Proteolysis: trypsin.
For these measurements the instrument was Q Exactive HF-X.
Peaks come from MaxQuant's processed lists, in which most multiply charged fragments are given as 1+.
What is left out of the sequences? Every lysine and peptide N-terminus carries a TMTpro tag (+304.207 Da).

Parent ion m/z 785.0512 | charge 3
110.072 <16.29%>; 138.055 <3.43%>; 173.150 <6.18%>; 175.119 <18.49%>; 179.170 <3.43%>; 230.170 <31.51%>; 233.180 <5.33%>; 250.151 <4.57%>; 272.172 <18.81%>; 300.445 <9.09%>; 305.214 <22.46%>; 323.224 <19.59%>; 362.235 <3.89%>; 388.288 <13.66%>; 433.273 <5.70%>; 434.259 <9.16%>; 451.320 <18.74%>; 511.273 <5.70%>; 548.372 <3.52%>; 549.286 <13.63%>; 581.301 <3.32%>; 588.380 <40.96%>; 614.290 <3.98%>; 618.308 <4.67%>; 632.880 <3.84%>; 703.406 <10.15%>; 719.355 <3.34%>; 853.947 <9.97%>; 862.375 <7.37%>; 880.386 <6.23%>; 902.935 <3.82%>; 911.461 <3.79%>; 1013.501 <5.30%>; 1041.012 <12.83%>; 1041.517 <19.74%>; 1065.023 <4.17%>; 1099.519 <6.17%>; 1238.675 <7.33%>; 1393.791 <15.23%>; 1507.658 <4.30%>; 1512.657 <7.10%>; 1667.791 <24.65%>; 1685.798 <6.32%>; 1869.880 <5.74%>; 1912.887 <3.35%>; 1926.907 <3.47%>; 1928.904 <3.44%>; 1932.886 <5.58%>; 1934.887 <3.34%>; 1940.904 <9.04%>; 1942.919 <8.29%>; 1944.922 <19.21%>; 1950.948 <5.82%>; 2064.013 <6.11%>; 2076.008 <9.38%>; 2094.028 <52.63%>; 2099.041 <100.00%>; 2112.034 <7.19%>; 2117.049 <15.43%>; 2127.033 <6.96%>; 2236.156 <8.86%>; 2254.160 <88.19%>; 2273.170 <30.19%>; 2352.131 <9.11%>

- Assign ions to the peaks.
  451.320 y1; 588.380 y2; 703.406 y3; 632.880 y5++; 1393.791 y6; 902.935 y9++; 434.259 b1; 549.286 b2; 853.947 y9-H3PO4++; 911.461 y10-H3PO4++; 618.308 b3-H3PO4; 862.375 b5-H3PO4; 1667.791 b9-H3PO4; 110.072 imm(H); 305.214 intact tag

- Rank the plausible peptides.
  1. EDS[+79.9663]EDEKEDHK (confidence 99%)

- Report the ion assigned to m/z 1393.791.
  m/z 1393.791 is identified as y6, representing the last 6 residues (EKEDHK), charge 1+.